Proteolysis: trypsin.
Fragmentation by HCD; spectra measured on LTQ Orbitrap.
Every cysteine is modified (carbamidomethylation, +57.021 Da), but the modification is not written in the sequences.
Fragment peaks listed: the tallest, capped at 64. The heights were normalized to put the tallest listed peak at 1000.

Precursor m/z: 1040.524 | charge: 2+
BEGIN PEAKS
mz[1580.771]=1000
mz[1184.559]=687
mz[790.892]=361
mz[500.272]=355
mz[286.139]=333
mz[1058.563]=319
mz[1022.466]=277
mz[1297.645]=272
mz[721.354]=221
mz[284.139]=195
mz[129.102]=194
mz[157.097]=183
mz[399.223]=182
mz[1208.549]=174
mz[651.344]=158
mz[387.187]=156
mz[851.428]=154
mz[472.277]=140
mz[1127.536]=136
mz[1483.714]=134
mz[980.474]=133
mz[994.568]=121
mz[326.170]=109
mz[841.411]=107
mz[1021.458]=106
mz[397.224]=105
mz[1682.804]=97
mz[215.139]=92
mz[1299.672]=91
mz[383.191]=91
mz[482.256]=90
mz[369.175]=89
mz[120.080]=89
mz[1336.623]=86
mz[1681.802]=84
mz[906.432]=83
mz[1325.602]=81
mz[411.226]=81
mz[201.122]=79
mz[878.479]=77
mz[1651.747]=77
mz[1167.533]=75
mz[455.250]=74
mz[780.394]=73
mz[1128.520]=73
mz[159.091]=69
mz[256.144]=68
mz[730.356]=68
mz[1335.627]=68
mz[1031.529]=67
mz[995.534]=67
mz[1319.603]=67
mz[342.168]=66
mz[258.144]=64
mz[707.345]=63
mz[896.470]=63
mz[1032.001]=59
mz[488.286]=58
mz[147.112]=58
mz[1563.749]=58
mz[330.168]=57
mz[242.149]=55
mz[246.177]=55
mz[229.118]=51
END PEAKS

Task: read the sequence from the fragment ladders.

The precursor m/z of 1040.524 at charge 2+ translates to a neutral mass of 2079.033 Da.

y ladder, starting at 19.018 for water plus a proton, read from the C-terminus:
y1 147.112: +128.094 = K
y2 246.177: +99.065 = V
y4 488.286: +242.109 = maybe E + L/I, or N + Q; order not shown
y5 651.344: +163.058 = Y
y6 780.394: +129.050 = E
y7 851.428: +71.034 = A
y8 980.474: +129.046 = E
y9 1127.536: +147.062 = F
y10 1184.559: +57.023 = G
y11 1297.645: +113.086 = L/I
y12 1483.714: +186.069 = W
y13 1580.771: +97.057 = P
y14 1681.802: +101.031 = T
Difference between MH+ and the last y ion: 398.24 = residues left unassigned

b series, N-terminal end first, starting from the mass of a proton (1.007):
b 157.097: +156.090 = maybe R, or G + V; order not shown
b 286.139: +129.042 = E
b 399.223: +113.084 = L/I
b 500.272: +101.049 = T
b 896.470: +396.198 = residues left unassigned

Combined: <gap 156.090>ELTPWLGFEAEY<gap 242.109>VK. These steps give only the mass of each gap. Each L may be isoleucine.

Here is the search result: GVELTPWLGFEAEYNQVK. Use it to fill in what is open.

GV weighs 156.090, for the gap of 156.090.
NQ weighs 242.102, for the gap of 242.109.
Calculated mass 2079.031 Da; observed 2079.033 Da.

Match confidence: high
Assignments: imm F (120.080); a2 (129.102); y1 (147.112); b2 (157.097); imm W (159.091); internal-VE-28 (201.122); internal-LT (215.139); internal-VE (229.118); y2 (246.177); internal-PW-28 (256.144); a3 (258.144); internal-PW (284.139); b3 (286.139); internal-PWL (397.224); b4 (399.223); a5 (472.277); b5-18 (482.256); y4 (488.286); b5 (500.272); y5 (651.344); internal-PWLGFE (730.356); y6 (780.394); y13^2+ (790.892); y14^2+ (841.411); y7 (851.428); b8-18 (878.479); b8 (896.470); y8 (980.474); prec-18^2+ (1031.529); prec-17^2+ (1032.001); y9 (1127.536); y10-17 (1167.533); y10 (1184.559); y11 (1297.645); y12 (1483.714); y13-17 (1563.749); y13 (1580.771); y14 (1681.802); y14 isotope (1682.804)